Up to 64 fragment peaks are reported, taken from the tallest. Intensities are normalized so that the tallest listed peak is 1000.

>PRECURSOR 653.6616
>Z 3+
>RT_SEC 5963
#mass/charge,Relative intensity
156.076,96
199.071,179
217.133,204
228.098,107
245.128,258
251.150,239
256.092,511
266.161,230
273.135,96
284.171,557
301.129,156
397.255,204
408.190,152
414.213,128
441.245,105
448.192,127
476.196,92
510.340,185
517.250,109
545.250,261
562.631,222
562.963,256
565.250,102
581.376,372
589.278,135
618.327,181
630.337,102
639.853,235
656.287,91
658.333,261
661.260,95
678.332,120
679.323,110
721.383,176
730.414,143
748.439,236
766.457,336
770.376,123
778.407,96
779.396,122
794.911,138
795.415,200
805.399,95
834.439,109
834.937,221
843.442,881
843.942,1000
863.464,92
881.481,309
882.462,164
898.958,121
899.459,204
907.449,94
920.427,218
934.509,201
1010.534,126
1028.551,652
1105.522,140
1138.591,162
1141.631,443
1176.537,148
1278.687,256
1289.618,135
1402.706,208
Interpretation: GSEPFYHLFDGQALLHK
Confidence: 99%
Mods: none | Monoisotopic mass: 1957.9686 Da | Error: -2.9 ppm | Share of listed intensity explained: 72% | Bonds covered: 12 of 16 | Source protein: Retinoid isomerohydrolase (RPE65, Q16518) | Location: 53-69 | Precursor neutral mass: 1957.963 Da | Termini: one end was not made by the enzyme | Stretches of unproven order: G1-E3, G11-Q12, H16-K17
Assigned peaks: 284.171 (y(2)), 397.255 (y(3)), 510.340 (y(4)), 581.376 (y(5)), 766.457 (y(7)), 881.481 (y(8)), 441.245 (y(8)^2+), 1028.551 (y(9)), 1141.631 (y(10)), 1278.687 (y(11)), 639.853 (y(11)^2+), 721.383 (y(12)^2+), 794.911 (y(13)^2+), 843.442 (y(14)^2+), 562.631 (y(14)^3+), 266.161 (y(2)-H2O), 863.464 (y(8)-H2O), 1010.534 (y(9)-H2O), 834.439 (y(14)-H2O^2+), 834.937 (y(14)-NH3^2+), 898.958 (y(15)-H2O^2+), 899.459 (y(15)-NH3^2+), 256.092 (b(3)-H2O), 217.133 (PF-CO internal), 245.128 (PF internal), 251.150 (HL internal), 273.135 (YH-CO internal), 301.129 (YH internal), 408.190 (PFY internal), 414.213 (YHL internal), 545.250 (PFYH internal), 658.333 (PFYHL internal), 805.399 (PFYHLF internal), 562.963 (y(14)^3+ isotope), 795.415 (y(13)^2+ isotope), 843.942 (y(14)^2+ isotope)

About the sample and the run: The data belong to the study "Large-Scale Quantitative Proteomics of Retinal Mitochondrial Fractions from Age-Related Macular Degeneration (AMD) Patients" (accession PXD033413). Sample species: Homo sapiens. Sample conditions: material: retinal pigment epithelium, organelle-enriched fraction; clinical group: early AMD (Minnesota Grading System stage 2). Protease for the digest: trypsin. Measured on Orbitrap Fusion Lumos.